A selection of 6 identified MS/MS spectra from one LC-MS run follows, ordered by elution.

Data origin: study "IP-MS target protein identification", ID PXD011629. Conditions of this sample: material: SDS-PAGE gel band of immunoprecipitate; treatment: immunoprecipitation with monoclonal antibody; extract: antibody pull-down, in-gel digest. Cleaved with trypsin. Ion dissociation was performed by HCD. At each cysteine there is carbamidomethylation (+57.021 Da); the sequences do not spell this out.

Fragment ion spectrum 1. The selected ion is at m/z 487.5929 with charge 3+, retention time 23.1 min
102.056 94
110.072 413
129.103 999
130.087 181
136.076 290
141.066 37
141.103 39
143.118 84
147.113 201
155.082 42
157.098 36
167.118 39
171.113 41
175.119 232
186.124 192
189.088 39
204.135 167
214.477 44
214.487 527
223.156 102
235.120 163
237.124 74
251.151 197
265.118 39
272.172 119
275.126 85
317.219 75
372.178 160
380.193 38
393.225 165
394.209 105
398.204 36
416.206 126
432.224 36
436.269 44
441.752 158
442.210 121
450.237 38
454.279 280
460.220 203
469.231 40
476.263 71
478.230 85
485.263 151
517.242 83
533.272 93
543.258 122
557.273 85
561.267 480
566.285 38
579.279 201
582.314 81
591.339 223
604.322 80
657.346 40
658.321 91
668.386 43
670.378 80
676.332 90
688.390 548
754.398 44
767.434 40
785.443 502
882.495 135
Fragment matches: y1 at 147.113, y2 at 204.135, y3 at 317.219, y4 at 454.279, y5 at 591.339, y6 at 688.390, y7 at 785.443, y7 2+ at 393.225, y8 at 882.495, y8 2+ at 441.752, b4 at 478.230, b5 at 579.279, b6 at 676.332, y1-H2O at 129.103, y1-NH3 at 130.087, y2-H2O at 186.124, y4-H2O at 436.269, b4-H2O at 460.220, b5-H2O at 561.267, b6-H2O at 658.321, a1 at 102.056, a4 at 450.237, int. IG-CO at 143.118, int. IG at 171.113, int. HI-CO at 223.156, int. PH at 235.120, int. YT-CO at 237.124, int. HI at 251.151, int. YT at 265.118, int. HH at 275.126, int. PHH at 372.178, int. PPHH at 469.231, int. PHHI at 485.263, int. PPPHH at 566.285, int. PPHHI at 582.314, immonium H at 110.072, immonium Y at 136.076
Top hit: EGKYTPPPHHIGK [secure, 99%]
Cleavages seen: 9 of 12
Neutral mass: 1459.757 Da

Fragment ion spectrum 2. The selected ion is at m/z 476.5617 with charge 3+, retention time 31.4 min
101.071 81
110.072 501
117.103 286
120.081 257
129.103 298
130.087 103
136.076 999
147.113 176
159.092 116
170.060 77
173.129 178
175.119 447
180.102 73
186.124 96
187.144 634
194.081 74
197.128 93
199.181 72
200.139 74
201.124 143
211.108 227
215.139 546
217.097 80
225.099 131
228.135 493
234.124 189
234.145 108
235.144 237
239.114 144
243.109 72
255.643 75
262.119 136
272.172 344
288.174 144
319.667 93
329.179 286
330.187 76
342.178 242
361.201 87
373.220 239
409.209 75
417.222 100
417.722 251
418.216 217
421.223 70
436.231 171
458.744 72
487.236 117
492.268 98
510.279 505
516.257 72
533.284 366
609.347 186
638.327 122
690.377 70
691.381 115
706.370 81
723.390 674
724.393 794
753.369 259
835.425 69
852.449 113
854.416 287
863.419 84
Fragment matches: y1 at 175.119, y4 at 436.231, y5 at 533.284, y7 at 753.369, y8 at 854.416, y3-H2O at 361.201, y5-NH3 at 516.257, y9-H2O 2+ at 487.236, a2 at 235.144, int. GGF at 262.119, immonium H at 110.072, immonium F at 120.081, immonium Y at 136.076
Top hit: VYSSHTGYPGGFR [probable, 90%]
Cleavages seen: 5 of 12
Neutral mass: 1426.663 Da

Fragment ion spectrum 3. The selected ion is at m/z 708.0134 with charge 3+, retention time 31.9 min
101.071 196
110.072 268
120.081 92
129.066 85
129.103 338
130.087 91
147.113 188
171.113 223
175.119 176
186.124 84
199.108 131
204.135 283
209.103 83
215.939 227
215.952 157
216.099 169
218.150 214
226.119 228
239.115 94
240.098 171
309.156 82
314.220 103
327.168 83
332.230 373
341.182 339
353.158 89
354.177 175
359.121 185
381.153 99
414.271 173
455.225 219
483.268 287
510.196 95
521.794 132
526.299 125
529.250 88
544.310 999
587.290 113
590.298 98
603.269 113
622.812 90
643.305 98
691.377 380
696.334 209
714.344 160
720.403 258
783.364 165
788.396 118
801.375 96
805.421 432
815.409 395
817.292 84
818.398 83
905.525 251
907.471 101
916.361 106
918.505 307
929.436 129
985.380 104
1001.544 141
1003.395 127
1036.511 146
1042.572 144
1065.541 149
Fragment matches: y1 at 147.113, y2 at 204.135, y3 at 332.230, y5 at 544.310, y6 at 691.377, y7 at 805.421, y8 at 918.505, y9 at 1065.541, b2 at 199.108, b3 at 327.168, b4 at 455.225, b6 at 643.305, b7 at 714.344, b8 at 801.375, b9 at 929.436, y1-H2O at 129.103, y1-NH3 at 130.087, y2-H2O at 186.124, y3-H2O at 314.220, y5-H2O at 526.299, y7-NH3 at 788.396, y9-CH4SO at 1001.544, b3-H2O at 309.156, b7-H2O at 696.334, b8-H2O at 783.364, a2 at 171.113, int. SQ at 216.099, int. PQ at 226.119, int. PDK at 341.182, int. PQQ at 354.177, immonium Q at 101.071, immonium F at 120.081
Top hit: TPQQTSASQQM[+15.9949]LNFPDKGK [probable, 95%]
Cleavages seen: 15 of 18
Neutral mass: 2121.018 Da

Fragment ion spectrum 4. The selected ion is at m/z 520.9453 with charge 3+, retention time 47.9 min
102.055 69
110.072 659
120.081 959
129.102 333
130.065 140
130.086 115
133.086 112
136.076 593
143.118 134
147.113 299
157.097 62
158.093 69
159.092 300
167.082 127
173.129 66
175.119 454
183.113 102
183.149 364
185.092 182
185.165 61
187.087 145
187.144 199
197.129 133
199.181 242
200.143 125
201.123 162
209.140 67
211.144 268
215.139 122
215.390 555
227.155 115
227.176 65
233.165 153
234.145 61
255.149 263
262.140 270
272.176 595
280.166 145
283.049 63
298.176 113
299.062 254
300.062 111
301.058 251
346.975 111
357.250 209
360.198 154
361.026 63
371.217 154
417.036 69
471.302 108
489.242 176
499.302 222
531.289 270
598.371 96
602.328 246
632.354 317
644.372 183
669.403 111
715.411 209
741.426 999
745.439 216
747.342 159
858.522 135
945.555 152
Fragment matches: y1 at 175.119, y3 at 360.198, y4 at 489.242, y5 at 602.328, y6 at 715.411, y1-NH3 at 158.093, immonium E at 102.055, immonium W at 159.092
Top hit: M[+15.9949]GWKDIVLLEQGR [probable, 90%]
Cleavages seen: 5 of 12
Neutral mass: 1559.814 Da

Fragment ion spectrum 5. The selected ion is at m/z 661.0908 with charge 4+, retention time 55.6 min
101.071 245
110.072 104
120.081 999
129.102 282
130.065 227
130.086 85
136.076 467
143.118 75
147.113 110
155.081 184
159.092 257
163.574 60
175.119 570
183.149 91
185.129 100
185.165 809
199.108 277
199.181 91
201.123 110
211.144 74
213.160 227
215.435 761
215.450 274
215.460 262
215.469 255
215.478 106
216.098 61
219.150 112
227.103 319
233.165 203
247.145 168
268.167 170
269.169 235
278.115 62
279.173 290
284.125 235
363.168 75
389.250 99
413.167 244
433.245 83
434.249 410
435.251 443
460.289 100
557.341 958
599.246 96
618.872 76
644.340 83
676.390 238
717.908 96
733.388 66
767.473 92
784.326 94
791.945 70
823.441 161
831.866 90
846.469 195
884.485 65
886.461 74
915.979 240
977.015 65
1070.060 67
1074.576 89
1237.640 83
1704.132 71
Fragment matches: y1 at 175.119, y3 at 389.250, y4 at 460.289, y5 at 557.341, y5 2+ at 279.173, y7 at 767.473, y11 2+ at 618.872, y12 2+ at 676.390, y14 2+ at 823.441, y16 2+ at 915.979, b2 at 213.160, a2 at 185.165, int. PEG at 284.125, int. PEGE at 413.167, int. PEGEW at 599.246, immonium Q at 101.071, immonium F at 120.081, immonium W at 159.092
Top hit: IVPEGEWGQFM[+15.9949]DALREPLPATLR [probable, 90%]
Cleavages seen: 10 of 22
Neutral mass: 2640.334 Da
Likely co-fragmented peptide: FSQLAEAYEVLSDEVKR (3+, m/z 662.01): b3 at 363.168, y6 at 733.388, y7 at 846.469, y9 at 1074.576, y10 at 1237.640

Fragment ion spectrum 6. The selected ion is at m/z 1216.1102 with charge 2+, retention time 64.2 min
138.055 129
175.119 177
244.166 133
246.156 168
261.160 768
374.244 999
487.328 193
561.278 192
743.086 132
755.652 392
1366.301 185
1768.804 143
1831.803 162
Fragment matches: y1 at 175.119, y2 at 246.156, y4 at 561.278, y15 at 1831.803, b2 at 261.160, b3 at 374.244, b4 at 487.328
Top hit: LFLIIANTM[+15.9949]AFQNDVYEWAR [probable, 90%]
Cleavages seen: 7 of 19
Neutral mass: 2430.206 Da